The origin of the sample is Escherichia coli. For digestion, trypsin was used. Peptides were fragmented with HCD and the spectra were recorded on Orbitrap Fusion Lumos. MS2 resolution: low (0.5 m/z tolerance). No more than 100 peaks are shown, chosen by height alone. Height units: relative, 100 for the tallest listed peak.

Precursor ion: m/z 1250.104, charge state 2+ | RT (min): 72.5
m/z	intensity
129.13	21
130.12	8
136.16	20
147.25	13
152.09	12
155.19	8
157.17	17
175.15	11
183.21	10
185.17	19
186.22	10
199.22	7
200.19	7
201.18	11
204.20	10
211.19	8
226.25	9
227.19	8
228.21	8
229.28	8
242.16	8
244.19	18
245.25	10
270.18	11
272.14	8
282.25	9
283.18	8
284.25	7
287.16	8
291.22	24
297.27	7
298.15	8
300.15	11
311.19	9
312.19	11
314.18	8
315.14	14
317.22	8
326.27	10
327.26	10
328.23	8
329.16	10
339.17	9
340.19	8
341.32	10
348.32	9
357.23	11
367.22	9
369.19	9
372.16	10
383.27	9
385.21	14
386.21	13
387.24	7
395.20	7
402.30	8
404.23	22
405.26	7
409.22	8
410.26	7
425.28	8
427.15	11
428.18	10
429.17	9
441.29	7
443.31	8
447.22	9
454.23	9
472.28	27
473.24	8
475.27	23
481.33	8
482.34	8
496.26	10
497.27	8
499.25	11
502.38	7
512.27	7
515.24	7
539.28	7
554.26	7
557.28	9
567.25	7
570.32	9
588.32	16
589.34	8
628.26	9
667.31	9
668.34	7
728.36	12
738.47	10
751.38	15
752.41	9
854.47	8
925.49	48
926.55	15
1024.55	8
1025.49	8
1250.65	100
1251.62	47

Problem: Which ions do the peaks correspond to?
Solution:
y3 291.22
y5 475.27
y4 404.23
y1-H2O 129.13
Imm-Y 136.16
b2 185.17
a2 157.17
y6 588.32
y7 751.38
y1 147.25
b5 499.25
b3 300.15
y2 204.20
b4 428.18
y7+i 752.41
b6 628.26
y6-H2O 570.32
y10 1024.55
b5-H2O 481.33
a3 272.14
y6+i 589.34
y4+i 405.26

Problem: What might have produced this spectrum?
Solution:
#1 AIDQAELM[Oxidation]ADC[Carbamidomethyl]QISSVYLALSGK (0.99)

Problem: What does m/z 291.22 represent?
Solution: At m/z 291.22 the ion is y3, which denotes the last 3 residues (SGK), charge 1+.

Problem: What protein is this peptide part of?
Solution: Cell division protein FtsA (ftsA, P0ABH2), residues 64 to 86.

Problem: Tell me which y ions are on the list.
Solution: y1, y2, y3, y4, y5, y6, y7 and y10.

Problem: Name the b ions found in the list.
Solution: b2, b3, b4, b5 and b6.